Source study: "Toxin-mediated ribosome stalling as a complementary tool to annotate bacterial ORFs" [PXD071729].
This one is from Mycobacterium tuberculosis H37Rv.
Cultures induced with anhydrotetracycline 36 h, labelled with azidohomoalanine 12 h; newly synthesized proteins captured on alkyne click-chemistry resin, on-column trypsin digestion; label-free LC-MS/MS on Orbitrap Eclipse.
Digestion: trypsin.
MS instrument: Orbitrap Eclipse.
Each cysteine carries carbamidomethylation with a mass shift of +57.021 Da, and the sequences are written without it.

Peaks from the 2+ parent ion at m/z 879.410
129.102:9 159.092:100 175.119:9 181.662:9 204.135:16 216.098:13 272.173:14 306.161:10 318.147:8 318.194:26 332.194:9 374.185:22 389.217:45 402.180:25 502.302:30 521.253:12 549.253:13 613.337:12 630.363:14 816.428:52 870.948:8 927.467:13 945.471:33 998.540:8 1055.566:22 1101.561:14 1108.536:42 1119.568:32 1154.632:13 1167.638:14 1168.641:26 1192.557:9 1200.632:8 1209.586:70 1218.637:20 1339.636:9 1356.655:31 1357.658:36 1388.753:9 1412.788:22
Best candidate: SGAWFTYEGEQLGQGK (almost certain)
Chemical formula: C79H112N20O26
Bond coverage: 11 of 15
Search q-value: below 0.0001
Ion assignments:
204.135: y2+
332.194: y3+
389.217: y4+
502.302: y5+
630.363: y6+
816.428: y8+
945.471: y9+
1108.536: y10+
1209.586: y11+
1356.655: y12+
216.098: b3+
402.180: b4+
549.253: b5+
129.102: y1-H2O+
613.337: y6-NH3+
927.467: y9-H2O+
1192.557: y11-NH3+
1339.636: y12-NH3+
374.185: a4+
521.253: a5+
159.092: Imm-W
1357.658: y12+ 13C